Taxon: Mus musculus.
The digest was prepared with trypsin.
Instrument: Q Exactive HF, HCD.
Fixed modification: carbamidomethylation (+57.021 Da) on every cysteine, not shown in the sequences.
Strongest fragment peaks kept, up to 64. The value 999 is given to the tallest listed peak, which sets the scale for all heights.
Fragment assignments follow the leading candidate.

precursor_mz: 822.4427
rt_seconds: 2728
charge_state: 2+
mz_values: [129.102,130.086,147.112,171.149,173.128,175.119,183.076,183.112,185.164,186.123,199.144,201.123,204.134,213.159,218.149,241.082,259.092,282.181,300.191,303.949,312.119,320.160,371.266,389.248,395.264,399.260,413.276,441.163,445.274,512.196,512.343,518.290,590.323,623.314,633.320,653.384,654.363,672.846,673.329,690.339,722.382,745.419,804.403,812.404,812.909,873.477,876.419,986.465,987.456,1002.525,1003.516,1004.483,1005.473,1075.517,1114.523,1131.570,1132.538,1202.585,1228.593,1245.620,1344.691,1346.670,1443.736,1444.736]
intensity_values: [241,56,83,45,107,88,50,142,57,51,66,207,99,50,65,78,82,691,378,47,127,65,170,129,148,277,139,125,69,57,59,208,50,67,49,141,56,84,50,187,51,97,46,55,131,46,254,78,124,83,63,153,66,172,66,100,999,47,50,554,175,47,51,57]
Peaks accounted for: 129.102 -> y1-H2O | 130.086 -> y1-NH3 | 147.112 -> y1 | 171.149 -> int VV-CO | 173.128 -> a2 | 183.112 -> b2-H2O | 185.164 -> int VL-CO | 186.123 -> y2-H2O | 199.144 -> int VV | 201.123 -> b2 | 204.134 -> y2 | 213.159 -> int VL | 282.181 -> b3-H2O | 300.191 -> b3 | 371.266 -> a4 | 389.248 -> y4 | 399.260 -> b4 | 413.276 -> int TVVL | 512.343 -> b5 | 518.290 -> y5 | 623.314 -> y12^2+ | 633.320 -> y6 | 672.846 -> y13^2+ | 690.339 -> y7 | 722.382 -> y14^2+ | 876.419 -> y8 | 986.465 -> y9-H2O | 987.456 -> y9-NH3 | 1004.483 -> y9 | 1075.517 -> y10 | 1114.523 -> y11-H2O | 1132.538 -> y11 | 1228.593 -> y12-NH3 | 1245.620 -> y12 | 1344.691 -> y13
Sequence: VTVVLGAQWGDEGKGK
Estimated probability: 99%
Runners-up: nothing close
Mods: none
Chemical formula: C73H118N20O23
Monoisotopic mass: 1642.8679 Da
Precursor mass error: +1.8 ppm
Intensity explained: 74%